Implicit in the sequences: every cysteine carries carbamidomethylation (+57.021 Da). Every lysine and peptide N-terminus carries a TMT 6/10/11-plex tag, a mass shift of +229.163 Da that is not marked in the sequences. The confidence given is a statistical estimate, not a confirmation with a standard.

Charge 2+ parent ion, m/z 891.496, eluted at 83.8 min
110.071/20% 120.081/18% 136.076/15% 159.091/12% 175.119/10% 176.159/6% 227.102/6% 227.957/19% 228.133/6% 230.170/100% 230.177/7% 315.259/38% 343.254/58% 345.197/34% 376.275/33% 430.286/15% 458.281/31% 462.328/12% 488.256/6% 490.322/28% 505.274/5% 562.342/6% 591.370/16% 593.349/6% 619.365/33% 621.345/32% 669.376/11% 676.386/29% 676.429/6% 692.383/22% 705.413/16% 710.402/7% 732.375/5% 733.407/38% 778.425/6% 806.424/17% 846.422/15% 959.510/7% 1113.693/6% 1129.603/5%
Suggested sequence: EEMLNLLGYNK (confident, 99%)
Modifications: only the fixed ones
Cleavages seen: 8 of 10
Protein match: Protein transport protein Sec31A (Sec31, A0A0B4LEZ1)
Location: 462-472
Order not fixed by the main ion series: E1-E2, M3-L4
Peak annotations: {"230.170": "whole tag", "376.275": "y1", "490.322": "y2", "136.076": "immonium Y", "846.422": "b5", "710.402": "y4", "959.510": "b6", "488.256": "b2", "732.375": "b4", "1129.603": "b8"}

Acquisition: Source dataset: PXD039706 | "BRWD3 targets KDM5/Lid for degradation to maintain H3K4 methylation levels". The origin of the sample is Drosophila melanogaster. Sample conditions: material: embryos; time: 18-24 h after egg laying; extract: anti-HA immunoprecipitation; mixed conditions: BRWD3-HA IP and Oregon-R control IP, 3 replicates each. The protein sample was treated with trypsin for digestion. MS instrument: Orbitrap Fusion | fragmentation: HCD.